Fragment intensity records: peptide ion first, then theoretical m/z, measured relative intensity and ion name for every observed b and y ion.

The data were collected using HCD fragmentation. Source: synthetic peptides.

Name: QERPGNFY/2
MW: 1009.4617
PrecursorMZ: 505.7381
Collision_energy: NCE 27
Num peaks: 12
182.081 999 y1
258.108 50 b2
329.150 290 y2
341.667 130 b6^2+
414.210 130 b3
415.201 270 b7^2+
568.284 60 b5
597.267 120 y5
682.327 779 b6
753.368 170 y6
829.395 470 b7
882.410 90 y7

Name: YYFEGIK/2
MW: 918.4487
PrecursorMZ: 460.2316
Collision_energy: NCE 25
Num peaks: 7
147.113 40 y1
317.218 90 y3
327.134 130 b2
378.700 10 y6^2+
446.261 70 y4
593.329 999 y5
756.393 480 y6

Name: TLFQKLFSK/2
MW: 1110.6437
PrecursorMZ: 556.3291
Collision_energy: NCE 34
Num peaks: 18
147.113 130 y1
215.139 519 b2
234.145 240 y2
362.207 60 b3
375.729 20 y6^2+
381.213 210 y3
449.263 559 y7^2+
490.266 30 b4
494.297 260 y4
505.805 200 y8^2+
618.361 20 b5
622.392 360 y5
731.445 80 b6
750.451 330 y6
878.513 40 b7
897.519 999 y7
965.545 20 b8
1010.603 20 y8

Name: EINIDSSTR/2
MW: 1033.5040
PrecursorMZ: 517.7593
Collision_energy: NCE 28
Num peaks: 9
175.119 20 y1
243.134 140 b2
276.167 20 y2
357.177 110 b3
363.199 70 y3
450.231 260 y4
565.258 999 y5
678.342 240 y6
792.385 649 y7

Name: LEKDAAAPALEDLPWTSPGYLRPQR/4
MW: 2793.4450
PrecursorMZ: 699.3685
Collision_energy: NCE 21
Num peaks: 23
398.714 10 b8^2+
434.232 40 b9^2+
486.593 280 y12^3+
490.774 30 b10^2+
524.288 30 y13^3+
537.296 30 y9^2+
555.295 30 b11^2+
587.820 40 y10^2+
612.809 150 b12^2+
628.330 30 b6
643.339 20 y16^3+
669.351 120 b13^2+
680.860 60 y11^2+
699.367 320 b7
729.386 999 y12^2+
785.928 40 y13^2+
843.442 110 y14^2+
867.457 50 b9
907.963 80 y15^2+
964.505 20 y16^2+
980.541 20 b10
1224.611 40 b12
1337.695 60 b13

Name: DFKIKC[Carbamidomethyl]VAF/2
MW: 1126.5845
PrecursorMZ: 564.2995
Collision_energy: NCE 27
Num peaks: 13
166.086 999 y1
237.123 539 y2
263.103 240 b2
433.252 430 y7^2+
446.241 210 b7^2+
481.760 470 b8^2+
504.282 390 b4
506.786 699 y8^2+
624.317 290 y5
737.401 529 y6
865.496 400 y7
891.476 340 b7
962.513 370 b8

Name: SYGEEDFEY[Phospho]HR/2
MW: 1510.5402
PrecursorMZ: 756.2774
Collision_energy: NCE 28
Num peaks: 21
175.119 130 y1
251.103 240 b2
308.124 190 b3
312.178 90 y2
416.163 20 y5^2+
437.167 110 b4
473.676 70 y6^2+
538.198 120 y7^2+
555.208 230 y3
566.209 50 b5
602.719 80 y8^2+
631.230 999 y9^2+
681.236 60 b6
684.250 230 y4
712.761 230 y10^2+
831.319 400 y5
946.345 440 y6
957.347 20 b8
1075.388 320 y7
1204.431 100 y8
1261.452 659 y9

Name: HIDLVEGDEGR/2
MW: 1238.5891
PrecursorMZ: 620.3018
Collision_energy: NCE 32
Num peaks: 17
175.119 50 y1
232.140 150 y2
251.150 659 b2
361.183 340 y3
366.177 200 b3
476.210 10 y4
479.261 120 b4
533.231 190 y5
578.330 80 b5
662.274 220 y6
707.372 30 b6
761.342 200 y7
874.427 250 y8
879.421 40 b8
989.453 999 y9
1008.463 10 b9
1102.537 270 y10